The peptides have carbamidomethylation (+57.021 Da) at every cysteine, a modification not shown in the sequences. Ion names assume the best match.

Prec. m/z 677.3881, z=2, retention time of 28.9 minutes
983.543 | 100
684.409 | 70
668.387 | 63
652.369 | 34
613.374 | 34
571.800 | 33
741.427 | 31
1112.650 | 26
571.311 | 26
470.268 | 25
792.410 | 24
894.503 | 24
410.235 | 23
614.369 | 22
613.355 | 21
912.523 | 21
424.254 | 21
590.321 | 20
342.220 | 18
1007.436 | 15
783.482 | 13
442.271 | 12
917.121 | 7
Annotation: [(613.374, "y5"), (684.409, "y6"), (783.482, "y7"), (912.523, "y8"), (442.271, "b4"), (571.311, "b5"), (741.427, "b7"), (894.503, "y8-H2O"), (424.254, "b4-H2O"), (652.369, "b6-H2O"), (668.387, "p-H2O^2")]
Ranking:
1. ELKAEVAPDIIR [90%]
Mods: none
Error: -3.5 ppm
Explained intensity: 51%
From protein: Glycerol-3-phosphate dehydrogenase [NAD(+)] (CHLRE_09g387763v5, A0A2K3DDX0)
Protein positions: 334-345
Observed mass: 1352.762 Da
Residues whose order the peaks leave open: E1-A4, P8-R12

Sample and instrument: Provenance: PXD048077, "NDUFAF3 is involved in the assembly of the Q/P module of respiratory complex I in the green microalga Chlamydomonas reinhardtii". The analysed material came from Chlamydomonas reinhardtii. Recorded for this sample: material: purified mitochondria; extract: immunoprecipitation eluate. Proteins were subjected to digestion with trypsin. MS instrument: Q Exactive.